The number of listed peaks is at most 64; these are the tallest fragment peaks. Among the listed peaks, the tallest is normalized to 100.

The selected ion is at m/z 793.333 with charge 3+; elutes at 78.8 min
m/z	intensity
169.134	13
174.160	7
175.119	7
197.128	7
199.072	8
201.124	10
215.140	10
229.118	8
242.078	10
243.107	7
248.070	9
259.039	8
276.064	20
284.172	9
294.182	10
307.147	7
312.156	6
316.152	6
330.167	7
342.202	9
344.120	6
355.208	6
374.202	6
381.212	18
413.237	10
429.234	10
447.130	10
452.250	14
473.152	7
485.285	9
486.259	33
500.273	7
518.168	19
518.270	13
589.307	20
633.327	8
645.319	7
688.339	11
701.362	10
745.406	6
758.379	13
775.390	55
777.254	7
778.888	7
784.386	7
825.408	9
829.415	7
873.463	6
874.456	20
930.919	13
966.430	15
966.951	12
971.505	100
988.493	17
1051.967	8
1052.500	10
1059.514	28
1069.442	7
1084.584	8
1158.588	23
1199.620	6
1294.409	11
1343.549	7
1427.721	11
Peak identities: 284.172 y2, 355.208 y3, 518.270 y4, 589.307 y5, 775.390 y6, 874.456 y7, 971.505 y8, 486.259 y8++, 1084.584 y9, 1199.620 y10, 1427.721 y13, 778.888 y14++, 930.919 y17++, 966.430 y18++, 1051.967 y20++, 276.064 b2, 447.130 b4, 518.168 b5, 1294.409 b13, 248.070 a2, 169.134 int PV-CO, 197.128 int PV, 201.124 int DL-CO, 229.118 int DL, 243.107 int GNA, 344.120 int GGND
Assignment: DC(+57.02)GNAGSC(+57.02)EGGNDLPVWAYAHK, 99%
Modifications: carbamidomethylation on C2 and carbamidomethylation on C8 | Calculated monoisotopic mass: 2376.9852 Da | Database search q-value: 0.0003

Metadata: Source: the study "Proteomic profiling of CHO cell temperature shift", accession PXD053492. Species: Cricetulus griseus. Sample conditions: strain: CHO-K1 (monoclonal antibody producing); material: cells; medium: SFM-II; treatment: temperature shift to 31 °C. The proteins were cleaved with trypsin. Instrument: Orbitrap Eclipse; fragmentation: HCD.